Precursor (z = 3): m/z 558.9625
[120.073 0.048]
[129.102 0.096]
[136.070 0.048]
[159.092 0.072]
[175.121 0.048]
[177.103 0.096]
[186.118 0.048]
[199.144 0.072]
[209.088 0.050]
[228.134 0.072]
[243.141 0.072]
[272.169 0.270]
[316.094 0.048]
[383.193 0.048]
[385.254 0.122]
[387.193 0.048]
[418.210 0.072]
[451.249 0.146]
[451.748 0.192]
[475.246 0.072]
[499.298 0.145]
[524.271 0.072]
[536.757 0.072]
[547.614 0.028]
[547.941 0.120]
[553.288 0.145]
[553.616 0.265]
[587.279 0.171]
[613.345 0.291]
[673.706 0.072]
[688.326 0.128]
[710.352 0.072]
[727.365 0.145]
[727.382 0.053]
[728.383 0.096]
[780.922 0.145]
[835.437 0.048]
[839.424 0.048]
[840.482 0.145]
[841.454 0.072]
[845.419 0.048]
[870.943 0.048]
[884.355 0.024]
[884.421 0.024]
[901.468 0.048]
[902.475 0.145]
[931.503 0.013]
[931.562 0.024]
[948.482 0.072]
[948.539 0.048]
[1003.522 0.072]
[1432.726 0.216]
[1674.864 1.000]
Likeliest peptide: NKDKWYLNNNIPR (almost certain, 99%)
PTMs: none
Precursor mass error: +1.1 ppm
Matched intensity: 51%
Cleavages seen: 10 of 12
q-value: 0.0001
Stretches of unproven order: D3-W5
Peak annotations:
ion	m/z
y1	175.121
y2	272.169
y3	385.254
y4	499.298
y5	613.345
y6	727.382
y7	840.482
y8	1003.522
y11	1432.726
y12^2+	780.922
b2	243.141
b6^2+	418.210
b7	948.482
y6-NH3	710.352
prec-NH3^3+	553.288
prec	1674.864
imm. W	159.092

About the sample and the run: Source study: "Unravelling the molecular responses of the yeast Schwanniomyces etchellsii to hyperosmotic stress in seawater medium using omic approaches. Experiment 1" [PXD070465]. Experimental condition: organism: Schwanniomyces etchellsii; strain: CECT 11406; material: yeast cells. The peptides come from proteins digested with trypsin. Acquisition was done on TripleTOF 6600+.